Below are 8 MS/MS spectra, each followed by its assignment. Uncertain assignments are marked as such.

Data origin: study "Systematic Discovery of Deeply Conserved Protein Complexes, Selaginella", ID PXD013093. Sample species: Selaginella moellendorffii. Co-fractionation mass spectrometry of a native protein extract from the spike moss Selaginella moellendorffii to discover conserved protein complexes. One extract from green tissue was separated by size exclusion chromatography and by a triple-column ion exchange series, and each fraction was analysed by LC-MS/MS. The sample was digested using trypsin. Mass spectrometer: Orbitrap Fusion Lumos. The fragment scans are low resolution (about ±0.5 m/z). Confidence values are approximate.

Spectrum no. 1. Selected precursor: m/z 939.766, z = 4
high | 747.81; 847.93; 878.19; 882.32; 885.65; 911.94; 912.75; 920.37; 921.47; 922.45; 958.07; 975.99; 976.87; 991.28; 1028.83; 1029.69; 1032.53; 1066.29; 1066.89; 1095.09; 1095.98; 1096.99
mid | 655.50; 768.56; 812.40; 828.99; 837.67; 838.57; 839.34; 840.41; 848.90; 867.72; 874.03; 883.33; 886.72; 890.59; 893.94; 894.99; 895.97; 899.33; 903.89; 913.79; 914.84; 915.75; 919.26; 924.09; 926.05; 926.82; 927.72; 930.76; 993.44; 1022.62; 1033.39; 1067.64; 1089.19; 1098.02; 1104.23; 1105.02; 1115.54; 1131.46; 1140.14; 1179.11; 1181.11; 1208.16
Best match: QSDDIILVIDEVHTLIGAGAAEGAIDAAN[+0.9840]ILKPALAR selected as M+1 (55%)
Peak labels:
- 655.50: y6
- 768.56: y7
- 911.94: y19(2+)
- 920.37: y28(3+)
- 958.07: y29(3+) or b18-18(2+)
- 975.99: y21(2+)
- 991.28: y30(3+)
- 1028.83: y31(3+)
- 1032.53: y22(2+)
- 1066.89: b21(2+)
- 1089.19: y23(2+)
- 1208.16: y25(2+)

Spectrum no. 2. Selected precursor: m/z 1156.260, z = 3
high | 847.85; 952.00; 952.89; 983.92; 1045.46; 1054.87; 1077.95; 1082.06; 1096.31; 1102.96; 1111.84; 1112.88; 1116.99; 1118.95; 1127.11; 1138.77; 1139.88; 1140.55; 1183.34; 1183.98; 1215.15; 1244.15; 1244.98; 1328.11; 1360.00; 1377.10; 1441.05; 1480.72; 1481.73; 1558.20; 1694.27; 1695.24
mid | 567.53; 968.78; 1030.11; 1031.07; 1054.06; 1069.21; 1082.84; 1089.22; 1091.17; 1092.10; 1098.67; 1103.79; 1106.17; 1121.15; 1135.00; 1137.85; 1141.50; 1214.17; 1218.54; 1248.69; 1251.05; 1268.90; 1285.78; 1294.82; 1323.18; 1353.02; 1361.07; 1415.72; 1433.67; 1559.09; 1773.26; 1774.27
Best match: M[+15.9949]N[-17.0265]PLVSTLNLYDVVNTPGVTADVSHIDASAVVR (10%); else M[+15.9949]NPLVSTLN[-17.0265]LYDVVNTPGVTADVSHIDASAVVR (10%); else M[+15.9949]NPLVSTLNLYDVVN[-17.0265]TPGVTADVSHIDASAVVR (10%)
Peak labels for the first candidate:
- 847.85: y17(2+)
- 1054.87: y10
- 1111.84: y22(2+)
- 1251.05: b24(2+)
- 1268.90: y12
- 1433.67: b27(2+)
- 1441.05: y14
- 1694.27: y17
- 1695.24: y17+i

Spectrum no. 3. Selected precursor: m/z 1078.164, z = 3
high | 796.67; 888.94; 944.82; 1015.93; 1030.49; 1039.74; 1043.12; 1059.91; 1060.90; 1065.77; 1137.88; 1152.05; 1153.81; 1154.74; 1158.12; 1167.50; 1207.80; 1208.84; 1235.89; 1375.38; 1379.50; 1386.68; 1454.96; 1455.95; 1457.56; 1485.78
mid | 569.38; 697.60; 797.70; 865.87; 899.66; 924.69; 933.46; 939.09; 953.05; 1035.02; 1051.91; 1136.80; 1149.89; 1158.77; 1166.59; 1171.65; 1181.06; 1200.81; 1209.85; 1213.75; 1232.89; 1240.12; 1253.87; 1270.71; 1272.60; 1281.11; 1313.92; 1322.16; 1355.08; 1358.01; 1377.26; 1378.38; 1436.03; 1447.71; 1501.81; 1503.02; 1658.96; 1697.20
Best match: NDMVEYFGEQLQGFAFTVN[+0.9840]GWVQSYGSR selected as M+2 (85%)
Peak labels:
- 569.38: y5
- 697.60: y6
- 796.67: y7
- 797.70: y7+i
- 865.87: b15(2+)
- 888.94: y16(2+)
- 899.66: b7
- 939.09: b16(2+)
- 953.05: y17(2+)
- 1039.74: y9
- 1136.80: y10-18
- 1166.59: y21(2+)
- 1213.75: b10
- 1240.12: y22(2+)
- 1253.87: y11
- 1355.08: y12
- 1375.38: b24(2+)
- 1436.03: y25(2+)
- 1454.96: b12
- 1658.96: b14

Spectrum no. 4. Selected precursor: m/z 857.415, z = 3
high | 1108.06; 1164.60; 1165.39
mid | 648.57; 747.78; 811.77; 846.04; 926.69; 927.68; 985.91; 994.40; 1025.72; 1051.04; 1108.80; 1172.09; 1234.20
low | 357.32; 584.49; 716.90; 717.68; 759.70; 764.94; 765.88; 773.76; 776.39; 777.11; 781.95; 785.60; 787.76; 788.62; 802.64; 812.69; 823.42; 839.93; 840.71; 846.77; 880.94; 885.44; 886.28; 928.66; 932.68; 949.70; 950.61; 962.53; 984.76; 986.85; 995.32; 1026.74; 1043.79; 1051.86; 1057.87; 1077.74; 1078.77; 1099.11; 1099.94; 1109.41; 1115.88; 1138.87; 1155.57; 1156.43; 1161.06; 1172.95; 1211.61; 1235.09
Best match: NEINLW[+31.9898]FKPEELVDYGLDSEK (90%)
Peak labels:
- 357.32: b3
- 584.49: b5
- 648.57: y6
- 747.78: y13(2+)
- 773.76: b12(2+)
- 785.60: b6-17
- 811.77: y14(2+) or y7
- 926.69: y8
- 927.68: y8+i
- 932.68: b7-17
- 949.70: b7
- 950.61: b7+i
- 994.40: y16(2+)
- 1025.72: y9
- 1026.74: y9+i
- 1077.74: b8
- 1078.77: b8+i
- 1138.87: y10

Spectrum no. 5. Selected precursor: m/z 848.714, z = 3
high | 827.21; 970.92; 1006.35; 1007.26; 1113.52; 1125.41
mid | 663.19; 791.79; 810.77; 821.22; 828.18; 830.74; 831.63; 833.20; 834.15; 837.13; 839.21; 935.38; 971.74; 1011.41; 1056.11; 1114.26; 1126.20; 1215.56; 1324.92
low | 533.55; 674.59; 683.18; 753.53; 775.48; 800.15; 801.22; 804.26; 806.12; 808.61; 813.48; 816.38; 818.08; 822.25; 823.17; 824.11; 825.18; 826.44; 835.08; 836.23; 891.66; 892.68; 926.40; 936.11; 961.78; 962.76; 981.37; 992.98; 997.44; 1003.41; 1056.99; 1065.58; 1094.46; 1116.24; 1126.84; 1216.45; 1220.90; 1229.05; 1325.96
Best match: IGM[+15.9949]DVAASEFHTSDHQ[+0.9840]YDLDFK selected as M+1 (70%)
Peak labels:
- 791.79: y20(3+)
- 810.77: y21(3+)
- 827.21: y13(2+)
- 935.38: y15(2+)
- 970.92: y16(2+)
- 997.44: y17-18(2+)
- 1006.35: y17(2+)
- 1011.41: b18(2+)
- 1056.11: y18(2+)
- 1113.52: y19(2+)
- 1125.41: b20(2+)
- 1215.56: y21(2+)

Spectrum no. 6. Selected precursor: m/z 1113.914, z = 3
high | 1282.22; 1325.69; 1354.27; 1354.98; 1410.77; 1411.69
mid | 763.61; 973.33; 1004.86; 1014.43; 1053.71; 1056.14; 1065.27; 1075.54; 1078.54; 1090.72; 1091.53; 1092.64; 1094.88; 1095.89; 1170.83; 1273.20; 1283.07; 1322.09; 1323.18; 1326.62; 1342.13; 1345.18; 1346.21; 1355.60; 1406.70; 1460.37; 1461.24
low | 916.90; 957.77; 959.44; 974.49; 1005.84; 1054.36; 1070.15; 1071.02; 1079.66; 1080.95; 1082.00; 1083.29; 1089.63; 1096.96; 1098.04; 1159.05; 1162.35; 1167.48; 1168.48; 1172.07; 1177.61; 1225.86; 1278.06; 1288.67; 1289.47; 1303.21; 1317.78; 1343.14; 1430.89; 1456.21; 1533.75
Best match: unidentified

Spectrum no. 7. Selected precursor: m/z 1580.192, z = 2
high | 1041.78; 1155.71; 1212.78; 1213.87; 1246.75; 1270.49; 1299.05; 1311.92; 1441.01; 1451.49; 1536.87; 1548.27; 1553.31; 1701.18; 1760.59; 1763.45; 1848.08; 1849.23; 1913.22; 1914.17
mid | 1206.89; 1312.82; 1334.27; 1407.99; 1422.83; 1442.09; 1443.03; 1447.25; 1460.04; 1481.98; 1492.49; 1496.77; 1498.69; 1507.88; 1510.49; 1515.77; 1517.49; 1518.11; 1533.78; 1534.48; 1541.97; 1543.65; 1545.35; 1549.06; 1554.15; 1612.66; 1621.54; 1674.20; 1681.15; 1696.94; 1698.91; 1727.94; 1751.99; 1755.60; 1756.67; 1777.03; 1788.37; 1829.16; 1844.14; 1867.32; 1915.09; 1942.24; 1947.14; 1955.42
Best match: WASFAGPGGWNDPDM[+15.9949]LEVGNGGMTIDEYR selected as M+1 (90%)
Peak labels:
- 1041.78: y9
- 1155.71: y10
- 1212.78: y11
- 1213.87: y11+i
- 1246.75: b12
- 1270.49: y23(2+)
- 1299.05: y24(2+)
- 1311.92: y12
- 1312.82: y12+i
- 1407.99: y26(2+)
- 1422.83: y13-18
- 1441.01: y13
- 1442.09: y13+i
- 1451.49: y27(2+)
- 1701.18: y15
- 1848.08: b17
- 1849.23: b17+i
- 1913.22: y17
- 1914.17: y17+i
- 1947.14: b18

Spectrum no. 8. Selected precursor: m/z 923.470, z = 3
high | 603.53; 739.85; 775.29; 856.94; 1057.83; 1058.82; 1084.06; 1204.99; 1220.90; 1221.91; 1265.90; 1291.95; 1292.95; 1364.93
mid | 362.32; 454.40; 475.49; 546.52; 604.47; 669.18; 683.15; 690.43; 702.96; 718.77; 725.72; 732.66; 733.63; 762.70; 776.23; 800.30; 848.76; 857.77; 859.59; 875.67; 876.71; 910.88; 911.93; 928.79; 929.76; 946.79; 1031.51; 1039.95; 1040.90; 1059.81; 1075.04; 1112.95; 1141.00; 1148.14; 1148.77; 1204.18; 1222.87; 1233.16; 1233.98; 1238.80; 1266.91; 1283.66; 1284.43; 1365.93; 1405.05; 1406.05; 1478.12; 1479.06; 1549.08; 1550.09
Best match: AFAEAISGW[+3.9949]DNVVIAYEPVWAIGTGK (35%)
Peak labels:
- 362.32: y4
- 475.49: y5
- 546.52: y6
- 603.53: b6
- 604.47: b6+i
- 683.15: b13(2+)
- 732.66: y7
- 733.63: y7+i
- 739.85: b14(2+)
- 775.29: b15(2+)
- 928.79: y9
- 1057.83: y10
- 1058.82: y10+i
- 1148.77: b11-18
- 1220.90: y11
- 1221.91: y11+i
- 1265.90: b12
- 1266.91: b12+i
- 1291.95: y12
- 1292.95: y12+i
- 1364.93: b13
- 1365.93: b13+i
- 1405.05: y13
- 1406.05: y13+i
- 1478.12: b14
- 1479.06: b14+i
- 1549.08: b15
- 1550.09: b15+i